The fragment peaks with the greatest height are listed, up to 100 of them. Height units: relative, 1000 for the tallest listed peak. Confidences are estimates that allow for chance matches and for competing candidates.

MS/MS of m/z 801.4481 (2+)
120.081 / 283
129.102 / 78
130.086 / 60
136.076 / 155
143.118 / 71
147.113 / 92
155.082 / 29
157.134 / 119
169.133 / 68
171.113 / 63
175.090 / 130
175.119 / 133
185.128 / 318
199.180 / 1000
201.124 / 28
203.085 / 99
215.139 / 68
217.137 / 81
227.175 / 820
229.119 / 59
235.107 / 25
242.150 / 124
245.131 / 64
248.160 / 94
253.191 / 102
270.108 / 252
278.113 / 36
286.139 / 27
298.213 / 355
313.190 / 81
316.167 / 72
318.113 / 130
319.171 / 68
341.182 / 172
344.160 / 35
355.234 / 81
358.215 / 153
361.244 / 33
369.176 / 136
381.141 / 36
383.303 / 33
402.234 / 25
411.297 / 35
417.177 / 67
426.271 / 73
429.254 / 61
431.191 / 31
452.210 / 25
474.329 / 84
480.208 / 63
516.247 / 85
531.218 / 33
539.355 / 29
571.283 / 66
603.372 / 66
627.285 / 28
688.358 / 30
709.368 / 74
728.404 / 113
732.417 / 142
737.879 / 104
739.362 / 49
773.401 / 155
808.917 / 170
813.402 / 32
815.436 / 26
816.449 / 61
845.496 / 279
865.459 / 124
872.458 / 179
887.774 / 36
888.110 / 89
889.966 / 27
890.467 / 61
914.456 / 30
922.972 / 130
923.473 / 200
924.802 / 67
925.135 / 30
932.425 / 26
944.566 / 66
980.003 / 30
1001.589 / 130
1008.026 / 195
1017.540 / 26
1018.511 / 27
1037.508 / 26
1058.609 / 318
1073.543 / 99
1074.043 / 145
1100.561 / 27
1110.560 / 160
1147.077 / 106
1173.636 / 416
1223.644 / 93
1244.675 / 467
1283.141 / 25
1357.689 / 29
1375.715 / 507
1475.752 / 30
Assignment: LIMADGGVIEELLTK (90%)
Modifications: none
Molecular formula: C71H124N16O23S
Precursor mass error: +4.4 ppm
Bond coverage: 13 of 14
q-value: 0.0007
Measured neutral mass: 1600.882 Da
Fragment matches: 129.102 [y1-H2O]; 130.086 [y1-NH3]; 147.113 [y1]; 175.090 [internal MA-CO]; 199.180 [a2]; 203.085 [internal MA]; 215.139 [internal LT]; 217.137 [internal IM-CO]; 227.175 [b2]; 245.131 [internal IM]; 248.160 [y2]; 316.167 [internal IMA]; 318.113 [internal MAD]; 358.215 [b3]; 361.244 [y3]; 429.254 [b4]; 474.329 [y4]; 603.372 [y5]; 688.358 [y13 2+]; 732.417 [y6]; 845.496 [y7]; 944.566 [y8]; 1001.589 [y9]; 1058.609 [y10]; 1110.560 [b11-H2O]; 1173.636 [y11]; 1223.644 [b12-H2O]; 1244.675 [y12]; 1357.689 [y13-H2O]; 1375.715 [y13]

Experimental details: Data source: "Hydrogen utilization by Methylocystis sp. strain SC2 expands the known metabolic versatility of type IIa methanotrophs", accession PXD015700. The material is from Methylocystis hydrogenophila. The sample: strain: SC2; material: cells. Protein cleavage by trypsin. Note that the instrument was Q Exactive.